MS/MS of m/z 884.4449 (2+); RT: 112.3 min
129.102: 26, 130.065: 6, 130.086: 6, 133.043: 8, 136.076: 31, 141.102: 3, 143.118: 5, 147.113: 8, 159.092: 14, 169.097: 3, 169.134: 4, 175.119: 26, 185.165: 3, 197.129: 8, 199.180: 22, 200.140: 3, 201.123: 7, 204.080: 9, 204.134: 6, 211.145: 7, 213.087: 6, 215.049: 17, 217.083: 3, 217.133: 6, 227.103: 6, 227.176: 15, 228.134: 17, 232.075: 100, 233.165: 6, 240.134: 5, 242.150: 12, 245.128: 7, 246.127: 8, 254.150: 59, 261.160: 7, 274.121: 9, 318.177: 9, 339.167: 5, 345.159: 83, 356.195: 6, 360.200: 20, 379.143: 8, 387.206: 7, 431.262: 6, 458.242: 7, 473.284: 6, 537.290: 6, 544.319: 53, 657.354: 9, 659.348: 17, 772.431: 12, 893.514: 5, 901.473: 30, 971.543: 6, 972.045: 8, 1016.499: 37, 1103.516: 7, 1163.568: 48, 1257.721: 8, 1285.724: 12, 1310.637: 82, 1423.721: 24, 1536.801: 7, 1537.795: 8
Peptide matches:
1) AC[+57.0215]LIFFDEIDAIGGAR: 99%
Modifications: carbamidomethylation on C2; Formula: C79H122N20O24S; Intensity explained: 67%; Bonds covered: 12 of 15; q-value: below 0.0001; Protein: 26S proteasome regulatory subunit 7 (PSMC2, P35998); Precursor neutral mass: 1766.875 Da; Residues the ladder does not order: A1-C2, G13-A15
Interpreted peaks: 232.08 b2, 345.16 b3, 1310.64 y12, 544.32 y6, 1163.57 y11, 1016.50 y10, 901.47 y9, 175.12 y1, 1423.72 y13, 199.18 int(LI-28), 360.20 y4, 228.13 int(IGG), 659.35 y7, 227.18 int(LI), 772.43 y8, 242.15 int(AIG), 274.12 int(C[+57.0215]L), 204.08 a2, 133.04 Imm-C(cam), 246.13 int(C[+57.0215]L-28), 1537.80 y14 isotope, 261.16 int(IF), 458.24 b4, 1536.80 y14, 387.21 int(C[+57.0215]LI), 233.17 int(IF-28), 473.28 y5

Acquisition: This sample is of Homo sapiens origin. Experimental condition: strain: UM-UC-3; material: cultured cells; genotype: HDAC5 overexpression (lentiviral); health: urothelial carcinoma; medium: DMEM GlutaMAX with 10% fetal calf serum. The digestion used trypsin. Instrument used: Q Exactive. Fragmentation used: HCD.